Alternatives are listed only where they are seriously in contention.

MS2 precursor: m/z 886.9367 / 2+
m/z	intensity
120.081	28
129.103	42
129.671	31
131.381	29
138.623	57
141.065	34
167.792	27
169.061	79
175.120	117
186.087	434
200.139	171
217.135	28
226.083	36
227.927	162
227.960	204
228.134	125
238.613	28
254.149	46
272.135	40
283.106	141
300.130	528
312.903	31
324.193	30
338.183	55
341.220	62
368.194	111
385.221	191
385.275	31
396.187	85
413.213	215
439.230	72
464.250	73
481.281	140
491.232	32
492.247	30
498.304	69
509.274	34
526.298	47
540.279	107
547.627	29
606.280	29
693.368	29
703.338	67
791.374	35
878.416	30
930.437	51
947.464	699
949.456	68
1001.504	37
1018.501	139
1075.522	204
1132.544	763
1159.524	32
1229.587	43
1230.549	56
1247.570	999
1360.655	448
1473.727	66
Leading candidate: GQNLLDGGAPFYTTYR (0.99)
Formula: C80H117N21O25
Calculated monoisotopic mass: 1771.8529 Da
Error: +3.3 ppm
Cleavages seen: 13 of 15
Protein match: Alpha-methylacyl-CoA racemase (AMACR, G5BQ98)
Protein positions: 209-224
Precursor neutral mass: 1771.859 Da
Residues whose order the peaks leave open: G1-Q2, P10-F11
Matched peaks: [(120.081, "F immonium"), (169.061, "b2-NH3"), (175.120, "y1"), (186.087, "b2"), (200.139, "int(NL-CO)"), (228.134, "int(NL)"), (272.135, "a3"), (283.106, "b3-NH3"), (300.130, "b3"), (338.183, "y2"), (341.220, "int(NLL)"), (385.221, "a4"), (396.187, "b4-NH3"), (413.213, "b4"), (439.230, "y3"), (498.304, "a5"), (509.274, "b5-NH3"), (526.298, "b5"), (540.279, "y4"), (703.338, "y5"), (878.416, "precursor-NH3^2+"), (930.437, "y7-NH3"), (947.464, "y7"), (1018.501, "y8"), (1075.522, "y9"), (1132.544, "y10"), (1230.549, "y11-NH3"), (1247.570, "y11"), (1360.655, "y12"), (1473.727, "y13")]

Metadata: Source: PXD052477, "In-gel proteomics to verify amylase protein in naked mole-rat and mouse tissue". Organisms in this study: Mus musculus and Heterocephalus glaber. Peptides were produced with trypsin as the protease. For these measurements the instrument was Orbitrap Exploris 480 and fragmentation was done by HCD.